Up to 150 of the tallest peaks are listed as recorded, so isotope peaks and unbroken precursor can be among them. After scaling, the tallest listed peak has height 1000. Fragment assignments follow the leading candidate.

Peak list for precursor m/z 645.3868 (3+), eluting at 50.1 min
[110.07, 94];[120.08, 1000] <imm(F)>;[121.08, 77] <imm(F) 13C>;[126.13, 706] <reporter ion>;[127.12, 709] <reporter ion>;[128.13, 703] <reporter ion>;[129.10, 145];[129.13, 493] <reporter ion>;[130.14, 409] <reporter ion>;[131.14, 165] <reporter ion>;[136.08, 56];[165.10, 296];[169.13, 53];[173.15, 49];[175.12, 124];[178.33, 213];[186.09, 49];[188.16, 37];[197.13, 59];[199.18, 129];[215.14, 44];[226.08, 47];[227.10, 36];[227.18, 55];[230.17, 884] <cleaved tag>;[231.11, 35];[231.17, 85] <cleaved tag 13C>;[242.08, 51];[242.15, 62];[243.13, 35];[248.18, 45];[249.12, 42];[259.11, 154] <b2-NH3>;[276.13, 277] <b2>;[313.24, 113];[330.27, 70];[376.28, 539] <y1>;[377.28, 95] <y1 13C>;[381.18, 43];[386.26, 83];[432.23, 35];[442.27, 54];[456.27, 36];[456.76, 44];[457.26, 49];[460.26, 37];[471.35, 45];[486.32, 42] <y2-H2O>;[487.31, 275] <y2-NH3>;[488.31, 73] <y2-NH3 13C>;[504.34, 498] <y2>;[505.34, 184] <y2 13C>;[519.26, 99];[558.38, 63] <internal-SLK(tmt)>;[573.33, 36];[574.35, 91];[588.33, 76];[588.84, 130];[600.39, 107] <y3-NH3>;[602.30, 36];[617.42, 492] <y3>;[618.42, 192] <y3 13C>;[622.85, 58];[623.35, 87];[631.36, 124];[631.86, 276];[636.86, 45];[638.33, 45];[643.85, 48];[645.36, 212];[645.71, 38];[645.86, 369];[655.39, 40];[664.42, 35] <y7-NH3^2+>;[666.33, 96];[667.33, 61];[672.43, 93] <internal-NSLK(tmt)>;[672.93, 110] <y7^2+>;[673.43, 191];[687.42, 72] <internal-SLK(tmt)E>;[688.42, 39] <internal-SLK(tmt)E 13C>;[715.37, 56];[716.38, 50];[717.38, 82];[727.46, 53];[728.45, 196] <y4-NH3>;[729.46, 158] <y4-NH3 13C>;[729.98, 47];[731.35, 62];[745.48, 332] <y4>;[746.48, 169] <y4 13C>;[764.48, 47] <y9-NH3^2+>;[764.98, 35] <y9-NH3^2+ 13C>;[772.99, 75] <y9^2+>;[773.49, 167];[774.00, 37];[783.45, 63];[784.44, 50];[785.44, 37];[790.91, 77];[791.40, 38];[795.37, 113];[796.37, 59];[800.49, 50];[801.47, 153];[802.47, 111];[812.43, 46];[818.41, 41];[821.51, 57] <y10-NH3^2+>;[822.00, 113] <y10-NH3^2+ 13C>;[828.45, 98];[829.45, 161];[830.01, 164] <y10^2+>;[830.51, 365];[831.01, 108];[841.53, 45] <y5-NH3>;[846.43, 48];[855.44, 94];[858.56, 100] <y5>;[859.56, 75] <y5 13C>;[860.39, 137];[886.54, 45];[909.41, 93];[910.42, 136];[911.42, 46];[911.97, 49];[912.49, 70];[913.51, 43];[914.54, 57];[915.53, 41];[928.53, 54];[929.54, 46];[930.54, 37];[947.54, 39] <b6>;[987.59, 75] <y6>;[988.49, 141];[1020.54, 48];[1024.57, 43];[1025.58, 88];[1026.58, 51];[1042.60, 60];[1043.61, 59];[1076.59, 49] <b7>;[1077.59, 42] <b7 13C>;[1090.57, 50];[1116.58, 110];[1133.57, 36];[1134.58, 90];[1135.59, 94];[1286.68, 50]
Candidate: FQNSLK(tmt)ELQLQK(tmt), 99%
Monoisotopic mass: 1933.1402 Da
Precursor mass error: -0.9 ppm
Backbone bonds with an ion: 9 of 11

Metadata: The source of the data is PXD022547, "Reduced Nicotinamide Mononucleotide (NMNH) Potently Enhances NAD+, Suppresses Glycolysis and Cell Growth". The sample analysed here came from Homo sapiens. Proteolysis: trypsin. Run on Orbitrap Fusion Lumos, fragmented with HCD.